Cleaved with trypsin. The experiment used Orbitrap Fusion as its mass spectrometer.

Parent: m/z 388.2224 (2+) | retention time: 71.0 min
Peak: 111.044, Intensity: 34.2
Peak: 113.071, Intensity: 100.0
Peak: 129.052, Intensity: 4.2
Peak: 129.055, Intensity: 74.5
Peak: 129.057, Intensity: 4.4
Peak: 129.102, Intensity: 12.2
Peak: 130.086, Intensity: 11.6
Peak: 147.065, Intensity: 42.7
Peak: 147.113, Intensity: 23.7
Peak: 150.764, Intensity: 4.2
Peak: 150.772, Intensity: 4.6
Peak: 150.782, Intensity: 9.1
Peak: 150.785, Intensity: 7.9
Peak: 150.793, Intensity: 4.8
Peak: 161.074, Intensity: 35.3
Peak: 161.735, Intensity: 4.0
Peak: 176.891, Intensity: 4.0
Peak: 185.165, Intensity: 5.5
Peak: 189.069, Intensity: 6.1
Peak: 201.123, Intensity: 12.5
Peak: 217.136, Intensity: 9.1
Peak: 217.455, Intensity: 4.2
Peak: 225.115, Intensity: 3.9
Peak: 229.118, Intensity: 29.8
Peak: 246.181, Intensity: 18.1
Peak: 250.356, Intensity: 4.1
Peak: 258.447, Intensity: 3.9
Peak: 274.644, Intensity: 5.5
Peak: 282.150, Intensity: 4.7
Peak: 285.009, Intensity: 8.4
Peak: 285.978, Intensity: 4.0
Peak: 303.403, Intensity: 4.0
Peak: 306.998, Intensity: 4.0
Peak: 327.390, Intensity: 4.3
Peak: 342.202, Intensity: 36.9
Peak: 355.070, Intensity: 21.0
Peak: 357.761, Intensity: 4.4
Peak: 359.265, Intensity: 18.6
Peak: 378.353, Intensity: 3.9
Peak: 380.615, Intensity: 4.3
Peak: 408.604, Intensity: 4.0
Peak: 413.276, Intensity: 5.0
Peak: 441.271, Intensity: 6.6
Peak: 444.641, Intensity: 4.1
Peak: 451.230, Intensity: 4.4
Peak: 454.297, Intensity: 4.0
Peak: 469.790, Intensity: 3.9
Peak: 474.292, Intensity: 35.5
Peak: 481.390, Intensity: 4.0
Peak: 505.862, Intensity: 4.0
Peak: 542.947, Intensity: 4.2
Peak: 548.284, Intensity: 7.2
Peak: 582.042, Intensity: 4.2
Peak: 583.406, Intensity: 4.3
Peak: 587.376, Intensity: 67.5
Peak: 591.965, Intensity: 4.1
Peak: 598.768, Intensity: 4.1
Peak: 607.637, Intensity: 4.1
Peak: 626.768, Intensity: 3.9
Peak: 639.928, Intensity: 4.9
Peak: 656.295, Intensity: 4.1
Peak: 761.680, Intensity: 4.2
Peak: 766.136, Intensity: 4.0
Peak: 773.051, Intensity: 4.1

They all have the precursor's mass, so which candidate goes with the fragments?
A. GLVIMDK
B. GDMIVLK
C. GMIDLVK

(C)
Series b and y, matched ions: 1 for A, 2 for B and 6 for C.

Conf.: secure, 99%
Ion assignments:
147.113,y1
246.181,y2
359.265,y3
474.292,y4
587.376,y5
189.069,b2
129.102,y1-H2O
130.086,y1-NH3
161.074,a2
342.202,int IDL
441.271,int IDLV